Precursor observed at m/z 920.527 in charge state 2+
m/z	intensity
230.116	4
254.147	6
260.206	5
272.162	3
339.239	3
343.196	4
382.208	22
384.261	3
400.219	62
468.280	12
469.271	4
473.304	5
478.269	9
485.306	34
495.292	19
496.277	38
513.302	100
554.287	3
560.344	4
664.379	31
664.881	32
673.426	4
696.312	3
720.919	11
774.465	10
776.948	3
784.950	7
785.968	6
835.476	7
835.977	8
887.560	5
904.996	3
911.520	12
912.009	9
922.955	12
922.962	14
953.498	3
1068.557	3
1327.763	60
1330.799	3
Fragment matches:
513.302  b5
400.219  b4
1327.763  y13
496.277  b5-NH3
485.306  a5
664.881  y13^2+ M+1
664.379  y13^2+
382.208  b4-H2O
495.292  b5-H2O
911.520  precursor-H2O^2+
720.919  y14^2+
774.465  y8
912.009  precursor-NH3^2+
835.977  y16^2+ M+1
784.950  y15^2+
835.476  y16^2+
254.147  b3-H2O
473.304  y5
887.560  y9
343.196  int LTQ
673.426  y7
560.344  y6
953.498  b9
272.162  b3
Top hit: GLTQIPNTQITLSGGVLK
P(correct): 99%
Modified residues: none; Intensity explained: 85%; Cleavages seen: 9 of 17; Residues the ladder does not order: G1-L2, P6-Q9, G14-K18

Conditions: Organism(s): Flavobacterium sp. F52. Recorded for this sample: strain: DSM2064 (UW101); material: whole cells; medium: minimal A medium with xyloglucan. The proteins had been digested by trypsin. The spectra were recorded on Orbitrap Fusion.